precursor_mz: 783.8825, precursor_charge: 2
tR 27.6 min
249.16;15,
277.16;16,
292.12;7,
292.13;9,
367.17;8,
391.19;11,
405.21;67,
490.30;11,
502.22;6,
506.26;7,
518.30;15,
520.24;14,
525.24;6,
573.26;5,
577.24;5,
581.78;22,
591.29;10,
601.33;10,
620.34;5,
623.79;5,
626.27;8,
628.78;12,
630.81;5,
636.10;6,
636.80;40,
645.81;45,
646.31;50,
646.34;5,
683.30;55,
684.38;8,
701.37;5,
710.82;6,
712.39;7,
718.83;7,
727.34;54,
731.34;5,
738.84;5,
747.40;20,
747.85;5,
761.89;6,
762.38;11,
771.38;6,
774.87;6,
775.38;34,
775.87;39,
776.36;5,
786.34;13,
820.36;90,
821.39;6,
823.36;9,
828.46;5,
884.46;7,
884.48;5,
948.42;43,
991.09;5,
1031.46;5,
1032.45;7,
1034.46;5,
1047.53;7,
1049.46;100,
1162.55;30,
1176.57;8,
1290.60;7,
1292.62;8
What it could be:
  LYQLTQHYEESR	firm
Molecular formula: C69H103N19O23; Calculated mass: 1565.7474 Da; Error: +1.9 ppm; Explained intensity: 82%; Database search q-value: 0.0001; Order not fixed by the main ion series: E10-R12
Fragment matches:
391.19,y3
520.24,y4
683.30,y5
820.36,y6
948.42,y7
1049.46,y8
525.24,y8++
1162.55,y9
581.78,y9++
1290.60,y10
645.81,y10++
727.34,y11++
277.16,b2
405.21,b3
518.30,b4
747.40,b6
884.46,b7
1047.53,b8
1176.57,b9
502.22,y4-H2O
1031.46,y8-H2O
1032.45,y8-NH3
573.26,y9-NH3++
636.80,y10-H2O++
718.83,y11-NH3++
601.33,b5-H2O
249.16,a2
490.30,a4
774.87,p-H2O++
775.38,p-NH3++
292.13,internal-YQ
367.17,internal-TQH
506.26,internal-YQLT
646.31,y10++ M+1
775.87,p-NH3++ M+1

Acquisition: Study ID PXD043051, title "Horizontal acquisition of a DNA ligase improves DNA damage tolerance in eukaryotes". Species sampled: Adineta vaga. Sample conditions: material: whole animal soluble protein extract. The proteins had been digested by trypsin. Instrument | timsTOF Pro.